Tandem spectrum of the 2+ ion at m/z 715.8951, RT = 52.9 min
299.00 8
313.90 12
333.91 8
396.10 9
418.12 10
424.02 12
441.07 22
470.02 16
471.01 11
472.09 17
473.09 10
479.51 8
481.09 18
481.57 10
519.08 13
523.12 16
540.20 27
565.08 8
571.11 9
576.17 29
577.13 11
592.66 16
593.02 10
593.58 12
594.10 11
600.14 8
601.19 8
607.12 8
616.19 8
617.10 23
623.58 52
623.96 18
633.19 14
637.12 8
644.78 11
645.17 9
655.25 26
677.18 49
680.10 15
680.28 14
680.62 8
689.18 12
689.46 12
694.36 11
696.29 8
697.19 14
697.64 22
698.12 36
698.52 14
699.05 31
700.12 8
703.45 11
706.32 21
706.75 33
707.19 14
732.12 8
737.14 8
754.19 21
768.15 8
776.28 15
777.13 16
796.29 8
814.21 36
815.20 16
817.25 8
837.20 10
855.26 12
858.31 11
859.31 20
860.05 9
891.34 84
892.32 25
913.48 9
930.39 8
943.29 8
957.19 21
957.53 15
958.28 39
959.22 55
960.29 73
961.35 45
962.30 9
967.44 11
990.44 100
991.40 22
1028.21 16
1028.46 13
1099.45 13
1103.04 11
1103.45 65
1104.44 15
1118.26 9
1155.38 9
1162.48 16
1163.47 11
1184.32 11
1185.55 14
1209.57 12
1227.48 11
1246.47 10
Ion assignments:
y4	418.12
y5	519.08
y6	576.17
y7	677.18
y8	776.28
y9	891.34
y10	990.44
y11	1103.45
y12++	616.19
y13++	644.78
y14++	680.28
b5	441.07
b6	540.20
b7	655.25
b8	754.19
b9	855.26
b13	1227.48
y3-H2O	299.00
y12-H2O++	607.12
b5-NH3	424.02
b6-NH3	523.12
p-H2O++	706.75
y6 isotope	577.13
y9 isotope	892.32
y10 isotope	991.40
y11 isotope	1104.44
Candidate: AAGQLVDVTGTTIGK, probability 0.99
Mods: none
Chemical formula: C61H107N17O22
Precursor error: -1.4 ppm
Bond coverage: 12 of 14
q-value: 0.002
Measured neutral mass: 1429.776 Da
Specificity: one end was not made by the enzyme
Order not fixed by the main ion series: T12-I13, G14-K15

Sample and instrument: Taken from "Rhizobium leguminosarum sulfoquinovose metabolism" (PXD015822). Sample source (organism): Rhizobium cf. leguminosarum. The proteins underwent trypsin digestion. MS/MS on LTQ Orbitrap Elite, fragmentation by CID. Low-resolution MS/MS; allow 0.5 m/z on fragment masses.